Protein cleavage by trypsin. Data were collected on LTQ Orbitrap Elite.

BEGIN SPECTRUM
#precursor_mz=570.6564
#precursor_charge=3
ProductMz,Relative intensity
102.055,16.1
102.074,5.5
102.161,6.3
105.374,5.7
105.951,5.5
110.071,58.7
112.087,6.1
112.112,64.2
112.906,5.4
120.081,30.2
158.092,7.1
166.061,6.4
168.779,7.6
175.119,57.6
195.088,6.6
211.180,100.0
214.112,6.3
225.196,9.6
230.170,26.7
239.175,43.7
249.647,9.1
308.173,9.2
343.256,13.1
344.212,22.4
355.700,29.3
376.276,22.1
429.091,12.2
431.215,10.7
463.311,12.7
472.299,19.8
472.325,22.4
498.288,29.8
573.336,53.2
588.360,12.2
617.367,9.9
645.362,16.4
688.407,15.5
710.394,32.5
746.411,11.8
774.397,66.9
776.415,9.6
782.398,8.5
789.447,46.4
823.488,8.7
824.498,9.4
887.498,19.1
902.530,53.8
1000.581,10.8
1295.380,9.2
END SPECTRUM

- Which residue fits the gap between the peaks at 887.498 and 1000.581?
  Gap of 113.083 observed, consistent with residue mass 113.084 for leucine or isoleucine (L/I).

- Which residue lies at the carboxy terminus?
  Residue: arginine (R).

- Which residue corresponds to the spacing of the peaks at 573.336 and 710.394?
  The spacing comes out at 137.058. That corresponds to histidine (H), residue mass 137.059.

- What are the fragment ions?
  774.397 -> b5, 110.071 -> Imm-H, 175.119 -> y1, 573.336 -> y5, 710.394 -> y6, 120.081 -> Imm-F, 498.288 -> b3, 355.700 -> y6++, 230.170 -> tag ion, 344.212 -> b1, 887.498 -> b6, 645.362 -> b4, 102.055 -> Imm-E, 1000.581 -> b7, 308.173 -> int. IHG, 823.488 -> y7, 158.092 -> y1-NH3, 195.088 -> int. HG, 112.087 -> Imm-R-NH3

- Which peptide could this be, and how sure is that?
  (tmt)-NPGFEIIHGLLDR [almost certain, 99%]

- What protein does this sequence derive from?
  Phenylalanine--tRNA ligase beta subunit (Farsb, Q68FT7), residues 505 to 517 (other genes whose proteins hold it: 1).

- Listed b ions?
  b1, b3, b4, b5, b6 and b7.

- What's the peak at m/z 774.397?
  m/z 774.397 is identified as b5, representing the first 5 residues (NPGFE), charge 1+.

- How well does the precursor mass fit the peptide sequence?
  From the calculated m/z, 570.6561, an error of +0.6 ppm follows.